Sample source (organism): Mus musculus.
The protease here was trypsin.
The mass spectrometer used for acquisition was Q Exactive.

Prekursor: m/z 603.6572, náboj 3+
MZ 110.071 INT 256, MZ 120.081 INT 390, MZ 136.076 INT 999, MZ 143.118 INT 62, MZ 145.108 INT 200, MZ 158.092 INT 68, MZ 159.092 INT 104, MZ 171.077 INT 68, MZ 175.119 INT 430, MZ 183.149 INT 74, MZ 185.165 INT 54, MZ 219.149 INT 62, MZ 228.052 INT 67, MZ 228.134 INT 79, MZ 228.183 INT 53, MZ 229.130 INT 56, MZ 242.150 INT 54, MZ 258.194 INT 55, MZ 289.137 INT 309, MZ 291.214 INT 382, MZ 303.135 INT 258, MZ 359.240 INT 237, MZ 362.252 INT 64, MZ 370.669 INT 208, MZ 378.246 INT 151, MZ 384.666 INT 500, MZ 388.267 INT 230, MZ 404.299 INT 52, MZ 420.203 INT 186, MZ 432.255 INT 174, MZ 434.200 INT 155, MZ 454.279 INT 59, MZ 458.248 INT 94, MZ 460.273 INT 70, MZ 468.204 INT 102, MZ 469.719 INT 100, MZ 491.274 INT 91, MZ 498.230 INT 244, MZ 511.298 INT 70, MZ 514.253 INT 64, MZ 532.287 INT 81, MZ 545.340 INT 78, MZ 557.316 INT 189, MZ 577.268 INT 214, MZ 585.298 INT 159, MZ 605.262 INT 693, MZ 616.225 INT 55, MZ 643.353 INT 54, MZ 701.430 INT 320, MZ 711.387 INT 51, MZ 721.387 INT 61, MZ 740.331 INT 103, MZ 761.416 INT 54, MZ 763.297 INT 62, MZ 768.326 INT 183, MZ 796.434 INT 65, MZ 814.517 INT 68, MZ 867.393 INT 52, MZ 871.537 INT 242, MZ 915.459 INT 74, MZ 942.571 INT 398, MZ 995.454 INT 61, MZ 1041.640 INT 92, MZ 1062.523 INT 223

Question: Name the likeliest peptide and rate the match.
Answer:
* (itraq4)-YC(cam)HYVAGLVGIGLSR (99%)

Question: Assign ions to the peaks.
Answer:
  110.071 imm. H
  136.076 imm. Y
  145.108 whole tag
  158.092 y1-17
  175.119 y1
  228.134 VAG internal
  242.150 AGL internal
  303.135 b3^2
  384.666 b4^2
  432.255 y4
  434.200 b5^2
  468.204 b2
  469.719 b6^2
  498.230 b7^2
  545.340 y5
  577.268 a3
  605.262 b3
  701.430 y7
  740.331 a4
  768.326 b4
  814.517 y8
  867.393 b5
  871.537 y9
  942.571 y10
  995.454 b7
  1041.640 y11

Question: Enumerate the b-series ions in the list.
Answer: b2, b3, b4, b5, b6 and b7.

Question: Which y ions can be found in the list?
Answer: y1, y4, y5, y7, y8, y9, y10 and y11.